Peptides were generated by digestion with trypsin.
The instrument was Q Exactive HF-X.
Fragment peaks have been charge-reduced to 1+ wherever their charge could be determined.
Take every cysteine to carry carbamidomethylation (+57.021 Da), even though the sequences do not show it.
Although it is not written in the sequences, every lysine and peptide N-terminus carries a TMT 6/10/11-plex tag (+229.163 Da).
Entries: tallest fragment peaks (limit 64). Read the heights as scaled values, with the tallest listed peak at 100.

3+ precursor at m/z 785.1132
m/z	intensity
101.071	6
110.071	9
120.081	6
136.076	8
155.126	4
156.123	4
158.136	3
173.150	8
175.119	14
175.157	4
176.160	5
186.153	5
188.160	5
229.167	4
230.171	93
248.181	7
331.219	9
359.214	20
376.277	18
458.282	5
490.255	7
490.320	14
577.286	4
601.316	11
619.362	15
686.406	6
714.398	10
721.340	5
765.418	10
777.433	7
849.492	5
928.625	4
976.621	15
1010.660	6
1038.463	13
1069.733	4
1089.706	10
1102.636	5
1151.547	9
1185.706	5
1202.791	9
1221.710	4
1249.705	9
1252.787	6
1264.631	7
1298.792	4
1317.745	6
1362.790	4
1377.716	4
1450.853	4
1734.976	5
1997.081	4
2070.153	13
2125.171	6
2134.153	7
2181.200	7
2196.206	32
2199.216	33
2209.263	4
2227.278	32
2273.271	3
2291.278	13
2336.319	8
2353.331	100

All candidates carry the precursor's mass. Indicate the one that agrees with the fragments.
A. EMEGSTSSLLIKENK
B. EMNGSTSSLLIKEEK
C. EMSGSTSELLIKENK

Answer: C (EMSGSTSELLIKENK).

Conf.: firm
Fragment assignments:
cleaved tag 230.171
a_1 331.219
b_1 359.214
y_1 376.277
b_2 490.255
y_2 490.320
b_3 577.286
y_3 619.362
b_5 721.340
y_4 976.621
b_8 1038.463
y_5 1089.706
b_9 1151.547
y_6 1202.791
b_10 1264.631
b_11 1377.716
b_12 1734.976
prec 2353.331